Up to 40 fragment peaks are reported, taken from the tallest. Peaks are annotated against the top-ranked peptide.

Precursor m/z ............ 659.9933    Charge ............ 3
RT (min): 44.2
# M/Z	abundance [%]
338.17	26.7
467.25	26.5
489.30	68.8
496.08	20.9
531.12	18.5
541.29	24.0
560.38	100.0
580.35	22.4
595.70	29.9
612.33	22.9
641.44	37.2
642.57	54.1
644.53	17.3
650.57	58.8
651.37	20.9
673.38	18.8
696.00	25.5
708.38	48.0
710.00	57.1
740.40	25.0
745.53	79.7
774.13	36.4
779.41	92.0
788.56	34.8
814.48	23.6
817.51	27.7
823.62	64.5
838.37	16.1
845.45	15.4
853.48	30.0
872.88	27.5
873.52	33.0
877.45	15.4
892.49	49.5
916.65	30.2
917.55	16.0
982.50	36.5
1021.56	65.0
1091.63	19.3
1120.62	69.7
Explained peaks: 489.30 = y5, 560.38 = y6, 673.38 = y7, 788.56 = y8, 817.51 = b7, 531.12 = b9(2+), 595.70 = b10(2+), 710.00 = b12(2+), 745.53 = b13(2+), 774.13 = b14(2+), 823.62 = b15(2+), 872.88 = b16(2+), 916.65 = b17(2+), 644.53 = b11-H2O(2+), 814.48 = b15-H2O(2+)
Candidate: AM[Oxidation]LKEEVDEEDIAGVVSK - firm, 99%
Modifications: oxidation on M2
Molecular formula: C83H140N20O33S
Intensity explained: 42%
Bonds covered: 10 of 17
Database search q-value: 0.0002

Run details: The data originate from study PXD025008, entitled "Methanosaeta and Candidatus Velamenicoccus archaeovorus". Recorded for this sample: run type: fraction series; organism: Methanosaeta and Candidatus Velamenicoccus archaeovorus (enrichment culture); material: cells; medium: methanogenic medium with limonene as carbon source; extract: 10 000 S pellet (10kS cells); fraction: gel slice 02. Digestion protease: trypsin. The mass spectrometer used was LTQ Orbitrap Velos, with CID as the fragmentation method. Fragment m/z values are accurate only to about 0.5.